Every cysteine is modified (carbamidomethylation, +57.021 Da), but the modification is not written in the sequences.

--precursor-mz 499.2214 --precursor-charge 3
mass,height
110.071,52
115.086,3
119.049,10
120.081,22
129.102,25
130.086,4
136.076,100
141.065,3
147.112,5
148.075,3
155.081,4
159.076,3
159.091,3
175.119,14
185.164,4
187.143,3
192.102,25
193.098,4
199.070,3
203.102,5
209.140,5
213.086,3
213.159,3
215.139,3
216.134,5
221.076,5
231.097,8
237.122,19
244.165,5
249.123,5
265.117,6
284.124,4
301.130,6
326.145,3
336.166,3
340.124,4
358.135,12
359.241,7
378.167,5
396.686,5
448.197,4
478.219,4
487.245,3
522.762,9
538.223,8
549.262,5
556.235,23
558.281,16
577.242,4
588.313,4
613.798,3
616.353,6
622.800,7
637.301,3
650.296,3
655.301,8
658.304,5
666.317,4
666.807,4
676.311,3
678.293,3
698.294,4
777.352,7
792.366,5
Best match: YTEFYHVPTHSD
Assignment confidence: 99%
Also possible: none
PTMs: none
Molecular formula: C69H90N16O22
Explained intensity: 58%
Cleavages seen: 8 of 11
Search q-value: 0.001
Protein match: PDZ and LIM domain protein 5 (PDLIM5, Q96HC4)
Organism: Homo sapiens
Precursor neutral mass: 1494.642 Da
Cleavage: one end was not made by the enzyme
Ions assigned: 136.076: Y immonium, 110.071: H immonium, 556.235: y5, 120.081: F immonium, 237.122: a2, 358.135: y3, 231.097: internal-TE, 655.301: y6, 538.223: y5-H2O, 265.117: b2, 301.130: internal-YH, 203.102: internal-TE-CO, 396.686: y7++, 378.167: internal-TEF, 792.366: y7, 221.076: y2, 666.807: y11++, 577.242: internal-EFYH, 340.124: y3-H2O, 448.197: internal-FYH, 478.219: y8++, 336.166: internal-PTH, 637.301: y6-H2O, 326.145: internal-THS, 213.086: internal-TE-H2O

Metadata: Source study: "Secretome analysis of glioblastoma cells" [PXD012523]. Sample source (organism): Homo sapiens. The study asks which proteins glioblastoma cells secrete under hypoxia in a PERK-dependent way. Conditioned serum-free media from LN308 cells were collected after 72 h under hypoxia or normoxia, with or without the PERK inhibitor GSK2606414, and analysed by label-free shotgun proteomics. Experimental condition: strain: LN308 glioblastoma cell line; material: conditioned medium (secretome); medium: serum-free DMEM; extract: ethanol-precipitated proteins, tryptic digest. The digest was prepared with trypsin. Which instrument and fragmentation? Q Exactive and HCD.